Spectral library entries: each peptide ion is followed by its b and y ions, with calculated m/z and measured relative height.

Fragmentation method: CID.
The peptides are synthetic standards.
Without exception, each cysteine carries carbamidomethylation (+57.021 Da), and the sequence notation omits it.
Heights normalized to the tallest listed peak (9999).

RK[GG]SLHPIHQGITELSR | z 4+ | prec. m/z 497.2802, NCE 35
175.119[200] [y1]
262.151[500] [y2]
303.166[700] [y5++]
359.708[800] [y6++]
361.877[300] [b8+++]
368.714[4499] [b5++]
375.235[1899] [y3]
385.216[100] [y10+++]
404.563[2099] [b9+++]
417.567[1300] [y11+++]
423.571[6801] [b10+++]
452.248[9999] [y8++]
461.265[2900] [b11+++]
463.253[400] [y12+++]
473.783[500] [b7++]
486.278[700] [b3]
504.278[1100] [y4]
520.778[400] [y9++]
537.962[900] [b13+++]
542.312[4699] [b8++]
575.657[300] [b14+++]
577.320[100] [y10++]
599.362[500] [b4]
605.325[6098] [y5]
606.341[2199] [b9++]
610.671[100] [y15+++]
625.846[4499] [y11++]
634.852[3701] [b10++]
691.394[1000] [b11++]
694.376[200] [y12++]
718.409[500] [y6]
736.421[800] [b5]
775.431[800] [y7]
806.439[300] [b13++]
903.489[100] [y8]
946.558[200] [b7]

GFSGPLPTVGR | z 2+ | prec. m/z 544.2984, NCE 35
205.097[1000] [b2]
232.140[900] [y2]
292.129[1100] [b3]
331.209[2600] [y3]
349.151[900] [b4]
370.227[1899] [y7++]
398.737[1600] [y8++]
432.257[300] [y4]
442.253[9999] [y9++]
446.203[100] [b5]
515.788[200] [y10++]
529.309[7997] [y5]
559.287[2099] [b6]
642.393[400] [y6]
656.340[200] [b7]
739.446[7597] [y7]
757.388[300] [b8]
796.468[3401] [y8]
856.456[600] [b9]
883.500[2600] [y9]

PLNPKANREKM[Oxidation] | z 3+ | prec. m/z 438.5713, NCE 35
166.053[100] [y1]
211.144[900] [b2]
212.099[200] [y3++]
294.148[200] [y2]
325.187[900] [b3]
368.211[400] [b7++]
382.690[200] [y6++]
422.240[600] [b4]
423.191[400] [y3]
446.737[400] [y7++]
495.263[3100] [y8++]
510.783[300] [b9++]
550.335[100] [b5]
552.285[9999] [y9++]
574.830[1000] [b10++]
579.292[100] [y4]
608.827[1500] [y10++]
621.372[100] [b6]
764.372[300] [y6]

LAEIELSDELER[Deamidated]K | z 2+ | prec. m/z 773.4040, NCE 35
304.198[1300] [y2]
314.171[1999] [b3]
427.255[2300] [b4]
433.241[2600] [y3]
439.217[200] [y7++]
546.325[1500] [y4]
556.298[4099] [b5]
560.280[100] [y9++]
616.822[100] [y10++]
669.382[5898] [b6]
675.367[1700] [y5]
681.343[1700] [y11++]
700.351[300] [b12++]
716.862[400] [y12++]
756.414[3501] [b7]
790.394[3798] [y6]
871.441[1600] [b8]
877.426[9999] [y7]
990.510[6699] [y8]
1000.483[2700] [b9]
1113.567[5097] [b10]
1119.553[6699] [y9]
1232.637[1899] [y10]
1242.610[3601] [b11]
1361.679[700] [y11]
1399.695[2600] [b12]

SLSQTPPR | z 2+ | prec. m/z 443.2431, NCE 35
175.119[149] [y1]
201.123[3730] [b2]
272.172[448] [y2]
288.155[1045] [b3]
343.185[6269] [y6++]
369.224[9999] [y3]
399.727[746] [y7++]
416.214[2090] [b4]
470.272[5073] [y4]
517.262[4328] [b5]
598.331[1791] [y5]
614.314[298] [b6]
685.363[9252] [y6]

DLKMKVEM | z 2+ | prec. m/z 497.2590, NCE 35
150.058[300] [y1]
229.118[700] [b2]
279.101[300] [y2]
357.213[200] [b3]
378.169[200] [y3]
383.204[3100] [y6++]
422.733[1600] [b7++]
439.746[9999] [y7++]
488.254[3601] [b4]
506.264[500] [y4]
616.349[900] [b5]
637.305[3601] [y5]
715.417[800] [b6]
765.400[1800] [y6]
844.460[800] [b7]

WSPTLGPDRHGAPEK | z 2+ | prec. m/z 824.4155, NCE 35
373.208[2195] [y3]
444.245[488] [y4]
501.267[732] [y5]
532.268[244] [y10++]
585.303[488] [b5]
588.810[732] [y11++]
638.326[1219] [y6]
639.333[488] [y12++]
642.325[244] [b6]
686.841[488] [b13++]
687.860[9999] [y13++]
731.376[975] [y14++]
751.363[2927] [b14++]
794.427[2683] [y7]
854.404[488] [b8]
1006.506[1463] [y9]
1010.505[488] [b9]
1063.528[3415] [y10]
1147.564[975] [b10]
1176.612[732] [y11]
1204.586[244] [b11]
1275.623[3901] [b12]
1277.660[244] [y12]
1374.712[488] [y13]

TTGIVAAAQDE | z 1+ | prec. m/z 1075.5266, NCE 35
373.208[200] [b4]
391.146[400] [y3]
462.183[300] [y4]
472.277[200] [b5]
533.220[1200] [y5]
543.314[1100] [b6]
604.257[3200] [y6]
614.351[2800] [b7]
685.388[3798] [b8]
703.326[1999] [y7]
813.446[5400] [b9]
816.410[400] [y8]
873.431[1100] [y9]
928.473[9999] [b10]
974.479[100] [y10]

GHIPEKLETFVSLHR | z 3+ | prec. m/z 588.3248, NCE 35
195.088[1200] [b2]
308.172[1899] [b3]
312.178[200] [y2]
388.227[100] [b7++]
425.262[300] [y3]
430.243[200] [y7++]
452.748[200] [b8++]
494.764[200] [y8++]
503.272[300] [b9++]
512.294[1200] [y4]
551.306[200] [y9++]
576.806[1500] [b10++]
611.362[800] [y5]
615.354[300] [y10++]
626.340[400] [b11++]
669.856[200] [b12++]
679.875[200] [y11++]
726.398[100] [b13++]
728.401[9999] [y12++]
758.431[400] [y6]
775.446[400] [b7]
784.943[3300] [y13++]
794.928[300] [b14++]
859.478[400] [y7]
904.489[100] [b8]
988.521[200] [y8]

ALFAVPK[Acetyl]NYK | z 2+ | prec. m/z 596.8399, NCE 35
185.128[100] [b2]
332.197[700] [b3]
395.727[100] [y6++]
403.234[1899] [b4]
424.219[200] [y3]
502.302[5297] [b5]
504.779[3300] [y8++]
691.377[9999] [y5]
769.461[100] [b7]
790.446[1800] [y6]
861.483[1200] [y7]
883.504[100] [b8]
1008.551[600] [y8]

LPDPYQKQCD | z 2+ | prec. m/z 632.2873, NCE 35
211.144[635] [b2]
294.075[1587] [y2]
326.171[3332] [b3]
339.647[635] [y5++]
421.179[635] [y6++]
422.134[476] [y3]
423.224[159] [b4]
469.705[4126] [y7++]
485.753[793] [b8++]
527.219[2063] [y8++]
550.229[3491] [y4]
565.769[3650] [b9++]
575.745[9047] [y9++]
586.287[1904] [b5]
678.288[1428] [y5]
714.346[2063] [b6]
841.351[2063] [y6]
842.441[3174] [b7]
938.404[9999] [y7]
970.499[1269] [b8]
1053.431[2063] [y8]
1150.483[317] [y9]

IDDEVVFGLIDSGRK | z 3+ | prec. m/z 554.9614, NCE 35
229.118[1100] [b2]
344.145[400] [b3]
360.235[100] [y3]
394.735[100] [y7++]
423.246[300] [y8++]
447.267[300] [y4]
473.188[300] [b4]
496.780[1100] [y9++]
546.314[1700] [y10++]
562.294[100] [y5]
572.256[200] [b5]
595.848[1800] [y11++]
660.370[1600] [y12++]
675.378[100] [y6]
717.883[9999] [y13++]
775.396[7099] [y14++]
988.499[100] [b9]

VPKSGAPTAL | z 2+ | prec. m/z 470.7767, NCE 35
197.128[400] [b2]
203.139[700] [y2]
325.223[400] [b3]
369.711[600] [b8++]
401.239[1999] [y4]
405.229[5497] [b9++]
412.255[600] [b4]
421.243[9999] [y9++]
540.314[2099] [b6]
616.330[300] [y7]
637.367[200] [b7]
738.414[1300] [b8]
744.425[1300] [y8]
809.452[1100] [b9]
841.478[1100] [y9]

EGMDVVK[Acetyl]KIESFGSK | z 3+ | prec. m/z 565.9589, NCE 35
234.145[200] [y2]
291.166[600] [y3]
318.112[300] [b3]
327.658[400] [y6++]
384.200[800] [y7++]
438.235[800] [y4]
465.242[200] [b8++]
521.784[700] [b9++]
525.267[3701] [y5]
532.207[200] [b5]
533.301[3100] [y9++]
582.835[8998] [y10++]
586.305[300] [b10++]
629.821[100] [b11++]
631.276[100] [b6]
632.369[1400] [y11++]
654.309[9999] [y6]
689.882[1500] [y12++]
755.403[400] [y13++]
767.393[1800] [y7]
783.913[200] [y14++]
929.476[100] [b8]